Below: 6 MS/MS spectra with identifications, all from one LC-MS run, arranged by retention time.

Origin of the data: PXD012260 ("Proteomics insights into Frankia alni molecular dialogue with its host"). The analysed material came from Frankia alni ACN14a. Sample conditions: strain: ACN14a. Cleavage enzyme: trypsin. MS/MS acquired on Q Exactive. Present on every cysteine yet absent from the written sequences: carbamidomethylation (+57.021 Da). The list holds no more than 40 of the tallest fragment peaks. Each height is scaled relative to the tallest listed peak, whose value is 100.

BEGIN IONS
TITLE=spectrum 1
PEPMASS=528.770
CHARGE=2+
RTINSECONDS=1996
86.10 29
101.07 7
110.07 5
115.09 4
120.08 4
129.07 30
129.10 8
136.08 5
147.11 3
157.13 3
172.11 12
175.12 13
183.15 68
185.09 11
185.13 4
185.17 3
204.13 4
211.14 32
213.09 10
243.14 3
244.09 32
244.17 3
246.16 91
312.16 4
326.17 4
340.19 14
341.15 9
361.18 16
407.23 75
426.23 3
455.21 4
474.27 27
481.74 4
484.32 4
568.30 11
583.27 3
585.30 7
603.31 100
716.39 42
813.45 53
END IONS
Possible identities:
1) AGDPIEIDAR - 0.99
Elemental formula: C44H73N13O17
Assigned peaks: 603.31: y(5); 246.16: y(2); 407.23: y(7)^2; 183.15: internal PI-CO; 813.45: y(7); 716.39: y(6); 244.09: b(3); 211.14: internal PI; 129.07: b(2); 86.10: immonium L/I; 474.27: y(4); 361.18: y(3); 340.19: internal PIE; 175.12: y(1); 185.09: internal DP-CO; 568.30: internal PIEID; 213.09: internal DP; 341.15: b(4); 101.07: a(2); 585.30: y(5)-H2O; 455.21: internal DPIE; 326.17: internal DPI; 243.14: internal IE; 583.27: b(6)

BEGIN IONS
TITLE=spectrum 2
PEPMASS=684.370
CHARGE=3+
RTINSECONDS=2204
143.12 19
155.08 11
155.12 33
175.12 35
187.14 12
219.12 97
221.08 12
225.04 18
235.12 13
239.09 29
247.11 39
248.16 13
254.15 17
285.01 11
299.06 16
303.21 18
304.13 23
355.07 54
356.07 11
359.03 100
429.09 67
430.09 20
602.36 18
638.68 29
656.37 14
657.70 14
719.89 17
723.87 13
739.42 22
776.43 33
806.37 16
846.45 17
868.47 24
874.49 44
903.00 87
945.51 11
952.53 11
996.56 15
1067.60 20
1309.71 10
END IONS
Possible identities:
1) M[+15.9949]VGPVLEEIAKEHGEKLR - 0.99
Elemental formula: C89H151N25O28S
Assigned peaks: 219.12: a(2); 903.00: y(16)^2; 874.49: y(15)^2; 247.11: b(2); 175.12: y(1); 776.43: y(13)^2; 868.47: y(7); 304.13: b(3); 739.42: y(6); 1067.60: y(9); 602.36: y(5); 254.15: internal VGP; 719.89: y(12)^2; 996.56: y(8); 952.53: y(17)^2; 155.08: internal GP; 1309.71: y(11)

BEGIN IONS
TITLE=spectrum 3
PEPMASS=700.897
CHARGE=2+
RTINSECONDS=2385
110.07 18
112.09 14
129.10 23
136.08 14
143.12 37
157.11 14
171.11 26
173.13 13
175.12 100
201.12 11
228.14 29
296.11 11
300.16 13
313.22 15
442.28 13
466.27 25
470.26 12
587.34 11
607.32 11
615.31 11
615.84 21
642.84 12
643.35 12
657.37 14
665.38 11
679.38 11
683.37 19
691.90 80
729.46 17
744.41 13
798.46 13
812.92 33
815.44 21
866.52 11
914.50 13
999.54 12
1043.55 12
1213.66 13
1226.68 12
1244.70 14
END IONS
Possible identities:
1) AVGLEVATELSRR - 0.90
Elemental formula: C59H105N19O20
Assigned peaks: 175.12: y(1); 691.90: prec-H2O^2; 143.12: a(2); 228.14: b(3); 171.11: b(2); 466.27: y(8)^2; 815.44: y(7)-NH3; 615.84: y(11)^2; 157.11: y(1)-H2O; 112.09: immonium R-NH3; 300.16: internal GLE; 1213.66: y(11)-NH3; 173.13: internal LS-CO; 914.50: y(8)-NH3; 744.41: y(6)-NH3; 1226.68: b(12); 1043.55: y(9)-NH3; 470.26: b(5); 643.35: y(5)-NH3; 587.34: y(10)^2; 201.12: internal LS; 607.32: y(11)-NH3^2; 665.38: y(12)^2

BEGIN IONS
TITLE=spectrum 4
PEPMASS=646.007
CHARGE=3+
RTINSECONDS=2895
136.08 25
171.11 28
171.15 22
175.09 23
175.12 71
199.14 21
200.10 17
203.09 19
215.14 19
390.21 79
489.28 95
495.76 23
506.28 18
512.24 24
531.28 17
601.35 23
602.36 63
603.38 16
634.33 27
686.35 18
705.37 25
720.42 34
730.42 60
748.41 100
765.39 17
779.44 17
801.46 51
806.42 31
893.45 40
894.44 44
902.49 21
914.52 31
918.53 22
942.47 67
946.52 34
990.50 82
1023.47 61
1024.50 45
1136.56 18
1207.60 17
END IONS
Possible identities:
1) SLRPFFPTPSTAQMVTR - 0.99
Elemental formula: C87H138N24O24S
Assigned peaks: 748.41: b(6); 990.50: y(9); 175.12: y(1); 893.45: y(8); 720.42: a(6); 946.52: b(8); 806.42: y(7); 634.33: y(5); 705.37: y(6); 601.35: b(5); 495.76: y(9)^2; 918.53: a(8); 506.28: y(4)
Probably co-isolated: VEHGLTQEELAQLVGASR, charge 3, m/z 646.34; its peaks: 390.21: y(4); 489.28: y(5); 602.36: y(6); 730.42: y(7); 765.39: b(7); 801.46: y(8); 1023.47: b(9); 1136.56: b(10); 1207.60: b(11)

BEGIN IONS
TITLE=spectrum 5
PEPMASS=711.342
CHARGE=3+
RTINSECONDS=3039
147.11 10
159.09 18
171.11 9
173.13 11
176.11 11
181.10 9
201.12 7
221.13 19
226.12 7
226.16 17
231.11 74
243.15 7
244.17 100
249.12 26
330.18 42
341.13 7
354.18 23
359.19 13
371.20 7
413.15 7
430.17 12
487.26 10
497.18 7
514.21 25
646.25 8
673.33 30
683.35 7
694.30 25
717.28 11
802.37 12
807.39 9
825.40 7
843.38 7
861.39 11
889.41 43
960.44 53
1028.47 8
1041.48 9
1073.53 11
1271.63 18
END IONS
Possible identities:
1) FTVPAGQCPTIASEWQDPK - 0.99
Elemental formula: C95H142N24O30S
Assigned peaks: 244.17: y(2); 231.11: b(2)-H2O; 960.44: y(8); 889.41: y(7); 330.18: b(3)-H2O; 673.33: y(5); 249.12: b(2); 514.21: internal PAGQC; 354.18: internal PAGQ; 221.13: a(2); 1271.63: y(11); 159.09: immonium W; 226.16: y(2)-H2O; 359.19: y(3); 802.37: y(6); 430.17: internal WQD; 861.39: b(8); 1073.53: y(9); 173.13: internal TV-CO; 147.11: y(1); 487.26: y(4); 1041.48: b(10)-H2O; 683.35: b(7)-H2O; 201.12: internal TV; 226.12: internal PAG; 843.38: b(8)-H2O

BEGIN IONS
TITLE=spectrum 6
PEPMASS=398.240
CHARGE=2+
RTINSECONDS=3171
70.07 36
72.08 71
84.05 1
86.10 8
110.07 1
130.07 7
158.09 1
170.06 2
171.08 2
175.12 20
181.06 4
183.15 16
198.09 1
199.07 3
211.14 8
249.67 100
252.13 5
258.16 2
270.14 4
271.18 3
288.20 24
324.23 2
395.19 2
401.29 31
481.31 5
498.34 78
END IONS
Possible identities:
1) [-17.0265]-QSVPLLR - 0.99
Elemental formula: C36H62N10O10
Assigned peaks: 249.67: y(4)^2; 498.34: y(4); 72.08: immonium V; 70.07: immonium P; 401.29: y(3); 288.20: y(2); 175.12: y(1); 183.15: internal PL-CO; 86.10: immonium L/I; 211.14: internal PL; 481.31: y(4)-NH3; 270.14: a(3); 181.06: b(2)-H2O; 199.07: b(2); 271.18: y(2)-NH3; 395.19: b(4); 171.08: a(2); 324.23: internal PLL; 158.09: y(1)-NH3; 84.05: a(1)